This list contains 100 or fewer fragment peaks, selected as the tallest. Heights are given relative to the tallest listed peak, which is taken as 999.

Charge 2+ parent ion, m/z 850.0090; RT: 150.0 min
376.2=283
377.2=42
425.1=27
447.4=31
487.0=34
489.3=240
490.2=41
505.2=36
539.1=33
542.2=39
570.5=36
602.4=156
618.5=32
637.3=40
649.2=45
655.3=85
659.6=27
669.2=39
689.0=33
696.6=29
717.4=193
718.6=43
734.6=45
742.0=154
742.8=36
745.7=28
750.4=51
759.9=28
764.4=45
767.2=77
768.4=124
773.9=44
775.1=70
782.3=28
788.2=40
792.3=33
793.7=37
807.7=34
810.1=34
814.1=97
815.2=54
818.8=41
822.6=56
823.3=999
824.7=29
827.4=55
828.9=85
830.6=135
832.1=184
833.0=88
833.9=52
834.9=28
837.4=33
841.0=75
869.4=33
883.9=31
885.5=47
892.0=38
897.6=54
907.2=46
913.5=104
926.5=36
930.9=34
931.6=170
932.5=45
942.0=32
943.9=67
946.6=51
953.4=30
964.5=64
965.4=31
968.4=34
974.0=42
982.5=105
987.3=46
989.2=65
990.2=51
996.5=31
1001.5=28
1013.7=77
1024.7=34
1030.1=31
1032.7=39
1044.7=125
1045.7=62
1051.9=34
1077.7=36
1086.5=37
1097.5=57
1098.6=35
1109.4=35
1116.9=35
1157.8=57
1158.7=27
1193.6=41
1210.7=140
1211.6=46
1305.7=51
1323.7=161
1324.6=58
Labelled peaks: y1 +K(+229.16) (376.2); y2 +L (489.3); y3 +I (602.4); y4 +D (717.4); y5 +L (830.6); y6 +T (931.6); y7 +L (1044.7); y8 +L (1157.8); y11++ +PEV (742.0); b5 (542.2); b6 +L (655.3); b7 +L (768.4); b8 +T (869.4); b9 +L (982.5); b10 +D (1097.5); b11 +I (1210.7); b12 +L (1323.7); y6-H2O (913.5); b4-H2O (425.1); b6-H2O (637.3); b7-H2O (750.4); b9-H2O (964.5); b12-H2O (1305.7); y1 M+1 (377.2); y2 M+1 (490.2); y4 M+1 (718.6); y6 M+1 (932.5); b9-H2O M+1 (965.4); y7 M+1 (1045.7); b10 M+1 (1098.6); y8 M+1 (1158.7); b11 M+1 (1211.6); b12 M+1 (1324.6)
Candidate: ESPEVLLTLDILK(+229.16)
How sure: secure
Modified residues: a TMT 6/10/11-plex tag on K13
Monoisotopic mass: 1698.0018 Da
Error: +1.0 ppm
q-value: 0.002
Protein: Cytoplasmic dynein 1 heavy chain 1 (DYNC1H1, Q14204)
Location: 293-305
Protein's organism: Homo sapiens
Order taken from the database: E1-S2, P3-V5

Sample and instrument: Taxon: Homo sapiens. Sample details: strain: SH-SY5Y; material: cell lysate; extract: streptavidin enrichment of probe-labelled proteins. The proteins underwent trypsin digestion. Note that the data were acquired on Orbitrap Fusion Lumos with CID fragmentation. Expect fragment mass errors of up to 0.5 m/z.